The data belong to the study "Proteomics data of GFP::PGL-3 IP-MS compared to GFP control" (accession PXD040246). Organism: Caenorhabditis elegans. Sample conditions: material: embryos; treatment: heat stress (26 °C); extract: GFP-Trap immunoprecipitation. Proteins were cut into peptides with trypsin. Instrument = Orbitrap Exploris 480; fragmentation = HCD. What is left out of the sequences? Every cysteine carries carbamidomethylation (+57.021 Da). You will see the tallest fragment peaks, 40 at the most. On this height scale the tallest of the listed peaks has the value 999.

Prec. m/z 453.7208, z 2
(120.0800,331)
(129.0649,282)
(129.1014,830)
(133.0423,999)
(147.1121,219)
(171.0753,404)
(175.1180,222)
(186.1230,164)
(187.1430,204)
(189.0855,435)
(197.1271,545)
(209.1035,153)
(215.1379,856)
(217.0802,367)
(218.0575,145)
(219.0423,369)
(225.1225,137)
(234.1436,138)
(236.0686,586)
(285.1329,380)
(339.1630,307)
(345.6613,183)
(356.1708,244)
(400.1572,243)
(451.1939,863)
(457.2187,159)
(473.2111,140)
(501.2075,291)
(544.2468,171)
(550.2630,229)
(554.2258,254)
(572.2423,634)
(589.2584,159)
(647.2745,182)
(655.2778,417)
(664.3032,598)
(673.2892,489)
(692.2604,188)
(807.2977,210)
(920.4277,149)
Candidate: EINVGCSK
Confidence in the match: 99%
Also possible: n/a
PTMs: only the fixed ones
Molecular formula: C36H63N11O14S
Intensity explained: 45%
Bonds covered: 5 of 7
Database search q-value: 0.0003
Observed mass: 905.427 Da
Ions assigned: imm(C(cam)) = 133.0423 | y(4) = 451.1939 | a(2) = 215.1379 | y(1)-H2O = 129.1014 | y(6) = 664.3032 | b(6) = 673.2892 | b(6)-H2O = 655.2778 | b(3)-H2O = 339.1630 | y(5) = 550.2630 | y(1) = 147.1121 | y(6)-NH3 = 647.2745 | y(2) = 234.1436 | b(2)-H2O = 225.1225